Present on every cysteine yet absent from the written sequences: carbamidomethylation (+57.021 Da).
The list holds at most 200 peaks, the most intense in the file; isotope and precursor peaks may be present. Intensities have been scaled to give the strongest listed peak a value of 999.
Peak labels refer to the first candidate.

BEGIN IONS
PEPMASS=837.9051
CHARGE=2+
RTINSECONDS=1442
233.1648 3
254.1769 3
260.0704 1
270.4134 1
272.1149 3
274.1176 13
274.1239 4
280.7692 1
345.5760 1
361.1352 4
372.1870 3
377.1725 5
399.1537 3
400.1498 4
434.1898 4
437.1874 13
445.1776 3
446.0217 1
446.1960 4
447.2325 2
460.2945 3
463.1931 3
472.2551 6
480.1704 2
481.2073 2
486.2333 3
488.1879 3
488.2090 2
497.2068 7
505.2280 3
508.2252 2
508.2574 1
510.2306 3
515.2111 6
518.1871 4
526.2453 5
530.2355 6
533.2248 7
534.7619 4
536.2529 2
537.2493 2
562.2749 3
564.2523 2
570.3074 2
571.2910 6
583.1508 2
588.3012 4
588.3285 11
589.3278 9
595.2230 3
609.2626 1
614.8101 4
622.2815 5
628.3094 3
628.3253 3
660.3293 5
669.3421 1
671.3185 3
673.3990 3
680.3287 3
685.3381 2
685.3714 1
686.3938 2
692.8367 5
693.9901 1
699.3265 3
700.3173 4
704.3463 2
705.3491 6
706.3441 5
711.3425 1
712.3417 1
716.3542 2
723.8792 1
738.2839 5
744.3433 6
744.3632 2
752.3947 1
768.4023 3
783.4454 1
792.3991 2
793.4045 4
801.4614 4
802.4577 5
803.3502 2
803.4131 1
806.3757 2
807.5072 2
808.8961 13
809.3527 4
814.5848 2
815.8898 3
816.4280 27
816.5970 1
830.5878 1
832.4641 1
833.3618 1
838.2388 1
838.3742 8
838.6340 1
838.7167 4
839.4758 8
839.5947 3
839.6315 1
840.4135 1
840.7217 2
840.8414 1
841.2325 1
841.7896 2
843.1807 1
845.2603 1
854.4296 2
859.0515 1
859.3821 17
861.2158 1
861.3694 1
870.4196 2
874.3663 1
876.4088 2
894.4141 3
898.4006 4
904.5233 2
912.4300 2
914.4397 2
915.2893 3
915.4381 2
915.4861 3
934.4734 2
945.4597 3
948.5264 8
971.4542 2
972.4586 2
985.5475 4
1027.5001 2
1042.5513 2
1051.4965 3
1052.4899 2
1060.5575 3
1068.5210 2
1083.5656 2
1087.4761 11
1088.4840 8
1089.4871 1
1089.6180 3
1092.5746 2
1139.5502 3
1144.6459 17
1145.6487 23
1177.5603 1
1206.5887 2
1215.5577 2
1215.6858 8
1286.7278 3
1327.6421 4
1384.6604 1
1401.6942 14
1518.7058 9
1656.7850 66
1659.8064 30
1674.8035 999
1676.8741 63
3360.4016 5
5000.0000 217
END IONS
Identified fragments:
| m/z | ion |
|---|---|
| 588.3285 | y4 |
| 816.4280 | y6 +LD |
| 1068.5210 | y8 +HD |
| 534.7619 | y8²⁺ |
| 1139.5502 | y9 +A |
| 1401.6942 | y11 +YV |
| 274.1176 | b2 +LC |
| 437.1874 | b3 +Y |
| 536.2529 | b4 +V |
| 744.3632 | b6 +AH |
| 859.3821 | b7 +D |
| 1087.4761 | b9 +LD |
| 1215.5577 | b10 +Q |
| 570.3074 | y4-H2O |
| 571.2910 | y4-NH3 |
| 685.3381 | y5-H2O |
| 914.4397 | y7-NH3 |
| 1051.4965 | y8-NH3 |
| 526.2453 | y8-NH3²⁺ |
| 1384.6604 | y11-NH3 |
| 692.8367 | y11-NH3²⁺ |
| 508.2574 | a4 |
| 716.3542 | a6 |
| 1674.8035 | prec |
| 915.4381 | y7-NH3 13C |
| 1088.4840 | b9 13C |
| 1089.4871 | b9 13C2 |
Proposed peptide: LCYVAHDLDQERR (very likely)
Modified residues: only the fixed ones; Calculated mass: 1673.7944 Da; Mass error: +0.8 ppm; Explained intensity: 59%; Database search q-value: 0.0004; Order not fixed by the main ion series: L1-C2, L8-D9, E11-R13

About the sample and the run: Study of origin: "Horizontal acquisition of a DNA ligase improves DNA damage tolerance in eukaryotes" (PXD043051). Organism of origin: Adineta vaga. Experimental condition: material: whole animal soluble protein extract. The protease here was trypsin. Recorded on timsTOF Pro.